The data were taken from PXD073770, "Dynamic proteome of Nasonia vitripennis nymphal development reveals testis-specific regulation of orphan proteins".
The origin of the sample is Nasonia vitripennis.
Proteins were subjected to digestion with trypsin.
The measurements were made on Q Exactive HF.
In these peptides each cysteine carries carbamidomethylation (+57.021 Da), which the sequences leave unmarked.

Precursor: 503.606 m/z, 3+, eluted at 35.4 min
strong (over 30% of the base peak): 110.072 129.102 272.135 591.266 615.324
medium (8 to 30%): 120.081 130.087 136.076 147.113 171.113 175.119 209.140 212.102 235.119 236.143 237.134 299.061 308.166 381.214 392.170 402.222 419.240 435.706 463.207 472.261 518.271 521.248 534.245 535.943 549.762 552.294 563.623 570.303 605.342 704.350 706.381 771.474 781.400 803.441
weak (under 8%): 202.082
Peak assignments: y1 +K 147.113, y3 +YA 381.214, y4 +H 518.271, y5 +P 615.324, y5^2 308.166, b5 570.303, b7 +PN 781.400, y1-H2O 129.102, y1-NH3 130.087, b5-H2O 552.294, imm(H) 110.072, imm(F) 120.081, imm(Y) 136.076
Candidate sequences: {"LFHTAPNIPHYAK": 0.99}
Modified residues: none
Molecular formula: C72H105N19O17
Explained intensity: 36%
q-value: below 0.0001
From protein: Methionine aminopeptidase (100122741, A0A7M7LRJ1)